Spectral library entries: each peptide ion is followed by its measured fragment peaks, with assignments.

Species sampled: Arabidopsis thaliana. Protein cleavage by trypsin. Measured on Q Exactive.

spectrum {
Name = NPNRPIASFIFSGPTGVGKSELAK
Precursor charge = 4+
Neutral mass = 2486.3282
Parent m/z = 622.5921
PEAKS
382.2046 (3.2), 408.2136 (5.3), 416.7222 (8.8) b8-H2O++, 425.7328 (10.1) b8++, 444.7629 (6.8) y9++, 476.2668 (5.5),
482.2424 (6.6) b4, 485.2714 (6.7), 490.2637 (8.1) b9-H2O++, 499.2636 (7.2) b9++, 543.8167 (29.3) y11++, 547.3186 (6.7) y5,
563.3183 (7.3) y12-H2O++, 572.3278 (51.1) y12++, 606.8334 (10.0) y13-H2O++, 615.8381 (72.4) y13++, 671.3788 (3.2), 675.3705 (4.0) b6-NH3,
680.3683 (12.5) y14-H2O++, 689.3741 (100.0) y14++, 692.3843 (3.1) b6, 732.4280 (33.4) y7, 736.4178 (6.5), 745.9174 (29.4) y15++,
763.4280 (11.2) b7, 815.4171 (10.9), 818.4482 (5.6), 832.4416 (24.7) b8-H2O, 850.4595 (33.6) b8, 877.4531 (7.7),
883.4849 (14.4), 885.9555 (9.5), 888.5233 (27.8) y9, 913.4995 (15.9), 952.5087 (8.8), 969.5311 (29.1) a9,
980.4987 (23.2) b9-NH3, 989.5732 (18.2) y10, 997.5256 (75.1) b9, 1082.6132 (6.6) a10, 1086.6237 (20.8) y11, 1110.6061 (16.2) b10,
1143.6436 (18.7) y12, 1230.6656 (34.6) y13
}
Est. probability: 99%

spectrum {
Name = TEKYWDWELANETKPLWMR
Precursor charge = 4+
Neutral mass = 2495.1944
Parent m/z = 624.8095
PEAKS
430.2939 (9.9), 492.2357 (7.3) y3, 522.2575 (6.5) b4, 558.3373 (14.3), 587.8091 (23.8) y9++, 593.2797 (4.3),
605.3231 (7.0) y4, 679.8698 (52.1) y11++, 686.3545 (4.2), 702.3820 (100.0) y5, 705.4111 (21.1), 708.3356 (5.7) b5,
721.8592 (13.4), 735.3855 (11.5) y12-H2O++, 744.3984 (27.7) y12++, 771.3930 (17.4), 776.4457 (21.9), 823.3650 (22.5) b6,
827.9406 (25.8), 830.4713 (23.4) y6, 837.9402 (4.6), 908.4000 (5.0), 912.9852 (27.6), 931.5177 (38.5) y7,
935.4217 (4.6), 1009.4412 (8.9) b7, 1036.0190 (18.3), 1060.5566 (11.4) y8, 1138.4952 (16.7) b8, 1174.6052 (19.1) y9,
1246.6478 (14.5)
}
Est. probability: 99%